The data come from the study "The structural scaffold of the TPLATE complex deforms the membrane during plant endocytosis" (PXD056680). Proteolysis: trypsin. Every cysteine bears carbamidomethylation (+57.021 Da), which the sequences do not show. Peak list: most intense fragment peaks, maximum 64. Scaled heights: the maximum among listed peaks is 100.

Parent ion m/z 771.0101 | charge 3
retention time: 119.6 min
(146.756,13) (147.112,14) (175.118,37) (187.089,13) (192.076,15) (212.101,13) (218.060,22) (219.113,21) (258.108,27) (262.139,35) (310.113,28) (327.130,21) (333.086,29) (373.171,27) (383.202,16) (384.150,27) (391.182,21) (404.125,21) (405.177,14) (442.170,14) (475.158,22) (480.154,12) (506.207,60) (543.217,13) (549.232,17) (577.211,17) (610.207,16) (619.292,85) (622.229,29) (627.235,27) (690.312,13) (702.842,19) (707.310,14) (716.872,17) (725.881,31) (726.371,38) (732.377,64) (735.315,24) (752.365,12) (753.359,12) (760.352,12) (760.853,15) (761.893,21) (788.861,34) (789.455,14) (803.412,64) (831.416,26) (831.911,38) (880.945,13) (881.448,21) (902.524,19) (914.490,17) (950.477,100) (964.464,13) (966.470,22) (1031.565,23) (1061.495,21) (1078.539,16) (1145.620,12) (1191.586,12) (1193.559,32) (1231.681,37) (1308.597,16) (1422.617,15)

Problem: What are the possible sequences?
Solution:
* GCDAAFIGPNDDQFAILDEDK, near certain, 99%

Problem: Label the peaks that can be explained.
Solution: {"147.112": "y_1", "187.089": "y_3-18^2", "212.101": "internal PN", "218.060": "b_2", "219.113": "internal AF", "258.108": "internal DAA", "262.139": "y_2", "327.130": "internal PND", "333.086": "b_3", "373.171": "y_3-18", "384.150": "internal GPND", "391.182": "y_3", "404.125": "b_4", "405.177": "internal DAAF", "475.158": "b_5", "506.207": "y_4", "619.292": "y_5", "622.229": "b_6", "732.377": "y_6", "735.315": "b_7", "760.352": "y_13^2", "760.853": "y_13^2 13C", "788.861": "y_14^2", "803.412": "y_7", "950.477": "y_8", "1061.495": "y_9-17", "1078.539": "y_9", "1193.559": "y_10", "1308.597": "y_11", "1422.617": "y_12"}

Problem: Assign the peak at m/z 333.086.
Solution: That's b_3 at m/z 333.086, in other words the first 3 residues (GCD), charge 1+.

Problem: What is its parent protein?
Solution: Transducin/WD40 repeat-like superfamily protein (TWD40-1, F4J0P2), residues 555 to 575 (other genes whose proteins hold it: 5).

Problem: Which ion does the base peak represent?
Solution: Peak at m/z 950.477, assigned y_8: the last 8 residues (FAILDEDK), charge 1+.

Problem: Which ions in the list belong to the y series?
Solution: y1, y2, y3, y4, y5, y6, y7, y8, y9, y10, y11, y12, y13 and y14.